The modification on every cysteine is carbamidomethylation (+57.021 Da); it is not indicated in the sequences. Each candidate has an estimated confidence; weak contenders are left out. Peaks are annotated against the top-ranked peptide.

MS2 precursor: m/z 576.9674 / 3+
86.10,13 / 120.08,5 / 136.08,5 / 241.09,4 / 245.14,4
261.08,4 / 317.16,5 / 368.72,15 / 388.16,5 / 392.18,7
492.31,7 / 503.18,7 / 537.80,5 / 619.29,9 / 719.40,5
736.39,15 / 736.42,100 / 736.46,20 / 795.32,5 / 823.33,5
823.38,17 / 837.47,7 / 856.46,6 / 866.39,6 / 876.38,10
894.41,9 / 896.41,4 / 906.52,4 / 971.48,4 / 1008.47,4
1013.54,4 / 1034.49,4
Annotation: 492.31 is y4, 736.42 is y6 +PF, 368.72 is y6^2, 906.52 is y8 +AV, 736.39 is y13^2, 619.29 is b5, 823.38 is b7 +FG, 894.41 is b8 +A, 719.40 is y6-NH3, 241.09 is b2-NH3, 388.16 is b3-NH3, 503.18 is b4-NH3, 876.38 is b8-H2O, 120.08 is imm. F
Ranked matches:
1) QEFDVFGAVPFFAVR, 90%
PTMs: none; Molecular formula: C84H117N19O21; Calculated monoisotopic mass: 1727.8671 Da; Error: +7.6 ppm; Matched intensity: 65%; Protein match: BMP-2-inducible protein kinase (BMP2K, Q9NSY1); Protein's organism: Homo sapiens; Residues the ladder does not order: Q1-E2, F3-V5, F6-G7, P10-F11, F12-R15

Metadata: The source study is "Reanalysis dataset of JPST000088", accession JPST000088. Organism of origin: Homo sapiens. Human dermal fibroblast proteome digested, analysed without prefractionation on a two-meter-long monolithic silica C18 capillary column coupled to a TripleTOF 5600; searched with ProteinPilot, X!Tandem and Comet at 1% FDR. The protease used was trypsin. Instrument | TripleTOF 5600.